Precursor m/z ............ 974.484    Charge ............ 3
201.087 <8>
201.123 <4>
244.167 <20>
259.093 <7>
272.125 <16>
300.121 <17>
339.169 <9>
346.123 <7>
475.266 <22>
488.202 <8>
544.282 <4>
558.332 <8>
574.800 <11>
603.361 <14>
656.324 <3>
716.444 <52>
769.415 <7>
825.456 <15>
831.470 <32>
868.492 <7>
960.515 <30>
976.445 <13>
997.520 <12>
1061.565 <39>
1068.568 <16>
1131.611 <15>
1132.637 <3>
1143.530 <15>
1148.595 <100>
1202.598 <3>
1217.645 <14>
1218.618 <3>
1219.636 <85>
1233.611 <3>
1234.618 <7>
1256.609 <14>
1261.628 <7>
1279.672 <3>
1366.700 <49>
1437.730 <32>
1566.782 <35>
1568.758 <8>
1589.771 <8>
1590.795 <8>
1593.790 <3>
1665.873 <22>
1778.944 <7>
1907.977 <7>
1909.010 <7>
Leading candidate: AAEESPSDVKEIVEAFASTEDLKNVSR
Conf.: 0.99
Other candidates: n/a
Chemical formula: C124H201N33O48
Share of listed intensity explained: 76%
Bonds covered: 16 of 26
Observed mass: 2920.430 Da
Residues whose order the peaks leave open: A1-E3, E4-S5, P6-K10, N24-R27
Fragment matches: y10 (1148.595), y11 (1219.636), y6 (716.444), y12 (1366.700), y9 (1061.565), y14 (1566.782), y13 (1437.730), y7 (831.470), y8 (960.515), y15 (1665.873), y4 (475.266), PSD internal (300.121), b3 (272.125), b11 (1143.530), b12 (1256.609), y22²⁺ (1217.645), y5 (603.361), y10²⁺ (574.800), AE internal (201.087), b5 (488.202), EE internal (259.093), y16 (1778.944), y17 (1907.977), y11-NH3 (1202.598), PSDVKE internal (656.324)

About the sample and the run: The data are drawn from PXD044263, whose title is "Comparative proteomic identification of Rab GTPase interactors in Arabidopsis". Sampled organism(s): Arabidopsis thaliana. Experimental condition: strain: Col-0; material: roots; treatment: naphthyl acetic acid; dose: 5 µM; time: 3 days after treatment (17 days growth); medium: 0.3x Murashige and Skoog, 1% sucrose, liquid; extract: anti-GFP co-immunoprecipitation of crosslinked microsomes. Protein digestion was performed with trypsin. The peptides were measured on Q Exactive.